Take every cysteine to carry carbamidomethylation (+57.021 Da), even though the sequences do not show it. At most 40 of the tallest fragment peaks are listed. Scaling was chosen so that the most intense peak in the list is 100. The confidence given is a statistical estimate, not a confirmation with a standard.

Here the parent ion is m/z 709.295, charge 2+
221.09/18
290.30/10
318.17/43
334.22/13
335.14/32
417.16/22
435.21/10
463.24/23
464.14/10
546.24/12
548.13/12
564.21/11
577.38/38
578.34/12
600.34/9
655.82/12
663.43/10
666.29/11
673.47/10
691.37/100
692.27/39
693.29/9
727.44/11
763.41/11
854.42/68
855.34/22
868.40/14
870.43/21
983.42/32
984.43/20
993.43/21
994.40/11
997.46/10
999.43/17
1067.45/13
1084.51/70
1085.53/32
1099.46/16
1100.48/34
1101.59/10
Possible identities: {"M(+31.99)GITEYNNQCR": "90%"}
Elemental formula: C55H88N18O22S2
Calculated mass: 1416.5762 Da
Intensity explained: 72%
Cleavages seen: 8 of 10
Protein match: Isoleucine--tRNA ligase, cytoplasmic (IARS1, P41252)
Residues: 111-121
Protein's organism: Homo sapiens
Order not shown by the fragments: M1-G2, C10-R11
Annotated peaks:
| m/z | ion |
|---|---|
| 335.14 | y2 |
| 463.24 | y3 |
| 577.38 | y4 |
| 691.37 | y5 |
| 854.42 | y6 |
| 983.42 | y7 |
| 1084.51 | y8 |
| 221.09 | b2 |
| 334.22 | b3 |
| 435.21 | b4 |
| 564.21 | b5 |
| 727.44 | b6 |
| 318.17 | y2-NH3 |
| 1067.45 | y8-NH3 |
| 417.16 | b4-H2O |
| 546.24 | b5-H2O |
| 464.14 | y3 M+1 |
| 578.34 | y4 M+1 |
| 692.27 | y5 M+1 |
| 855.34 | y6 M+1 |
| 984.43 | y7 M+1 |
| 1085.53 | y8 M+1 |

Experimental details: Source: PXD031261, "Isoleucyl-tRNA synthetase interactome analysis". The sample comes from Homo sapiens. Cleavage enzyme: trypsin. Spectra were recorded on Orbitrap Fusion Lumos using CID fragmentation. MS2 resolution: low (0.5 m/z tolerance).